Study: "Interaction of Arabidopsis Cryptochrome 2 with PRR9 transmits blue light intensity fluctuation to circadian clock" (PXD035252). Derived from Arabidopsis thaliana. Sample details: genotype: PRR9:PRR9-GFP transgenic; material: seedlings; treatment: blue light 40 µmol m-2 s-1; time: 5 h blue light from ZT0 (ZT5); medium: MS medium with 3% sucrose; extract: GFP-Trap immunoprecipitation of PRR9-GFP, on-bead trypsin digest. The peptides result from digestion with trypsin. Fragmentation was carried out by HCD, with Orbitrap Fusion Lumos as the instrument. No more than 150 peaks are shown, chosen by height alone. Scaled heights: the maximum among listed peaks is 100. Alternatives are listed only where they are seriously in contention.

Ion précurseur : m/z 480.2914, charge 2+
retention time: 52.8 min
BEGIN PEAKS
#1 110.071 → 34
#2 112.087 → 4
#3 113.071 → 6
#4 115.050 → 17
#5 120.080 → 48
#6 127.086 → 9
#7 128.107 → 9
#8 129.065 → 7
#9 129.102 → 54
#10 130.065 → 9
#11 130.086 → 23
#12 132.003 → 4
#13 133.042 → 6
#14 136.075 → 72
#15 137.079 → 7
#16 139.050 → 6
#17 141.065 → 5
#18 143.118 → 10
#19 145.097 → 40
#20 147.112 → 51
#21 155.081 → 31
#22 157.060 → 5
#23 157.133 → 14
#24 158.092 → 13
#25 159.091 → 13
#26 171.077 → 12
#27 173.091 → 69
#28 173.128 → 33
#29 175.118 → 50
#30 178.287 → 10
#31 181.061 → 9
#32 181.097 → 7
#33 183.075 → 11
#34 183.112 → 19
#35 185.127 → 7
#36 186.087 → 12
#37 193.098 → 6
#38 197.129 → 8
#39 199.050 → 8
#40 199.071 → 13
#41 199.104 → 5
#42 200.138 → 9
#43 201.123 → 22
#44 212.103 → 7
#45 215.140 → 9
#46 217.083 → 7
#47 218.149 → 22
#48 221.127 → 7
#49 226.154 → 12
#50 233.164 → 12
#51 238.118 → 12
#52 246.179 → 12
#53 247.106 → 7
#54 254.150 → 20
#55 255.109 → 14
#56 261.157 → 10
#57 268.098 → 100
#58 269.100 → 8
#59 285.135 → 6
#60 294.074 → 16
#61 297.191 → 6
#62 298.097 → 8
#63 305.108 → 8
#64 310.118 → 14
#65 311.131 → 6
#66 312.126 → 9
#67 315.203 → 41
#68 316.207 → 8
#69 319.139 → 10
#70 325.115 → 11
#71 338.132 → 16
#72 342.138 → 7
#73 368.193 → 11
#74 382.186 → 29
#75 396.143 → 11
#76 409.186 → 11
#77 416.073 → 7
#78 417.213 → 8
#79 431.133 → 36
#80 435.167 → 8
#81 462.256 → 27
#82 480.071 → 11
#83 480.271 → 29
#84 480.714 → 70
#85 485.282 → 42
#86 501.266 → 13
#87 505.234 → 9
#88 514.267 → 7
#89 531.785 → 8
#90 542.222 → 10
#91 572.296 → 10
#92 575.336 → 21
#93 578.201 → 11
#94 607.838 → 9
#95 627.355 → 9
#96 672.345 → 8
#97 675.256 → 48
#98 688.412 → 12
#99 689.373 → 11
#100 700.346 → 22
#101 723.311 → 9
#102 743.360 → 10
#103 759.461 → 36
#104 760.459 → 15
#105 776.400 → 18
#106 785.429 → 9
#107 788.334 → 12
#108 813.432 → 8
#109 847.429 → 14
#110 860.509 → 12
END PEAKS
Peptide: VTALISEVK
How sure: confident
Modifications: none; Elemental formula: C43H78N10O14; Mass error: -1.7 ppm; Share of listed intensity explained: 19%; Bond coverage: 7 of 8; Measured neutral mass: 958.568 Da; Order taken from the database: S6-E7
Annotation: 129.102 (y1-H2O+); 130.086 (y1-NH3+); 147.112 (y1+); 173.128 (a2+); 183.112 (b2-H2O+); 201.123 (b2+); 246.179 (y2+); 254.150 (b3-H2O+); 462.256 (y4+); 575.336 (y5+); 688.412 (y6+); 759.461 (y7+); 760.459 (y7+ isotope); 860.509 (y8+)